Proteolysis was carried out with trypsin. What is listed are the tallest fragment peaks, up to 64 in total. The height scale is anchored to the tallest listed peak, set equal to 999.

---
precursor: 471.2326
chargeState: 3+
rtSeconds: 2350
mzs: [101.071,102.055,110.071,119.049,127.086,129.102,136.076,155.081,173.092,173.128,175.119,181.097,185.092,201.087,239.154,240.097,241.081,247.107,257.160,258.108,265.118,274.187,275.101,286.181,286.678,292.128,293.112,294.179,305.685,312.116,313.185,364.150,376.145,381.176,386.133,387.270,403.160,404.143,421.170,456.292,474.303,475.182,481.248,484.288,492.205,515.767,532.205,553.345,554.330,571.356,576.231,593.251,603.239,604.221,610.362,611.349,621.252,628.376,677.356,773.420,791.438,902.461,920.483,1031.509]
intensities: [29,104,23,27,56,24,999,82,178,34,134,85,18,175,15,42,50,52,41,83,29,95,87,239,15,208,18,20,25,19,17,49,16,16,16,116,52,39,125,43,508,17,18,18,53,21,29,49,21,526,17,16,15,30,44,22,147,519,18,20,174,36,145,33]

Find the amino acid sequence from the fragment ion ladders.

The 3+ precursor ion, m/z 471.2326, has neutral mass 1410.676 Da.

We read the y series from the C-terminus, starting from water plus a proton (19.018):
y1 175.119: +156.101 = R
y2 274.187: +99.068 = V
y3 387.270: +113.083 = L/I
y4 474.303: +87.033 = S
y5 571.356: +97.053 = P
y6 628.376: +57.020 = G
y7 791.438: +163.062 = Y
y8 920.483: +129.045 = E
From the end of the y ladder to the whole peptide (MH+): 491.20 = an unresolved gap

From the N-terminus, the b series, with one proton (1.007) as its origin:
b2 201.087: +200.080 = a gap consistent with A + E
b3 364.150: +163.063 = Y
b4 492.205: +128.055 = Q
b5 621.252: +129.047 = E

Sequence with mass gaps: (200.080 Da)YQEYGPSLVR. Any L could be I.

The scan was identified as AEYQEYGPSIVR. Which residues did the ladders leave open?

AE weighs 200.080, for the gap of 200.080.
The whole peptide comes to 1410.678 Da, against 1410.676 measured.

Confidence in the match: secure
Matched peaks: 101.071 [Q immonium] | 102.055 [E immonium] | 127.086 [GP-CO internal] | 136.076 [Y immonium] | 155.081 [GP internal] | 173.092 [a2] | 175.119 [y1] | 185.092 [PS internal] | 201.087 [b2] | 240.097 [QE-H2O internal] | 257.160 [y2-NH3] | 258.108 [QE internal] | 265.118 [EY-CO internal] | 274.187 [y2] | 275.101 [EY-H2O internal] | 286.181 [y5²⁺] | 292.128 [YQ internal] | 293.112 [EY internal] | 305.685 [y6-H2O²⁺] | 364.150 [b3] | 387.270 [y3] | 403.160 [EYQ-H2O internal] | 421.170 [EYQ internal] | 456.292 [y4-H2O] | 474.303 [y4] | 475.182 [b4-NH3] | 492.205 [b4] | 515.767 [y9-H2O²⁺] | 553.345 [y5-H2O] | 554.330 [y5-NH3] | 571.356 [y5] | 593.251 [a5] | 603.239 [b5-H2O] | 604.221 [b5-NH3] | 610.362 [y6-H2O] | 611.349 [y6-NH3] | 621.252 [b5] | 628.376 [y6] | 791.438 [y7] | 920.483 [y8] | 1031.509 [y9-NH3]